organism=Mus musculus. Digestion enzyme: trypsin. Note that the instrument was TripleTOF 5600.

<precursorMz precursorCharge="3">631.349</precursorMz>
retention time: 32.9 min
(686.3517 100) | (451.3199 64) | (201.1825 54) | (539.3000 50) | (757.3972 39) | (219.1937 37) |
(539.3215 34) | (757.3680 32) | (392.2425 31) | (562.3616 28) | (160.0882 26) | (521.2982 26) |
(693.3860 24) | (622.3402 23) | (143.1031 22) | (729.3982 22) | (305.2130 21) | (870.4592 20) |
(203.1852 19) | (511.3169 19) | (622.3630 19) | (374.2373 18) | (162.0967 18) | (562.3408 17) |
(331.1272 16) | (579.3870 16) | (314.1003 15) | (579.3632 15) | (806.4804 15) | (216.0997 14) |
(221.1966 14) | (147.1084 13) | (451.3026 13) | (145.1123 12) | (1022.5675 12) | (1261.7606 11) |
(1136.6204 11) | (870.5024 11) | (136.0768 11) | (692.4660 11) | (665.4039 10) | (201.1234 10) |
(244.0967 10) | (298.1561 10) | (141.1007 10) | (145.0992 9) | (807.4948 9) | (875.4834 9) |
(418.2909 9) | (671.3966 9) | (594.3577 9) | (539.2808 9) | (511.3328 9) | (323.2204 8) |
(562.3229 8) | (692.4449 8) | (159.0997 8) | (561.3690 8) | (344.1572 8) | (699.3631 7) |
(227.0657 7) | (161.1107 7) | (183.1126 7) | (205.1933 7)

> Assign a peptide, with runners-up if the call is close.
- [iTRAQ8plex]-SFM[Oxidation]ALSQDIQK[iTRAQ8plex] (almost certain)

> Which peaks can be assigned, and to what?
tag ion 305.2130; internal SQD 331.1272; b(1) 392.2425; y(1) 451.3199; a(2) 511.3169; b(2)-H2O 521.2982; b(2) 539.3215; y(2)-H2O 561.3690; y(2)-NH3 562.3408; y(2) 579.3870; b(3) 686.3517; y(3) 692.4660; a(4) 729.3982; b(4) 757.3972; b(5)-CH4SO 806.4804; y(4) 807.4948; b(5) 870.4592; y(6) 1022.5675

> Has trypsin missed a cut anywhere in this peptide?
No site was missed.

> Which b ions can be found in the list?
b1, b2, b3, b4 and b5.

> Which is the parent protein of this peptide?
Caprin-1 (Caprin1, Q60865), residues 113 to 123.

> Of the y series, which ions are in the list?
y1, y2, y3, y4 and y6.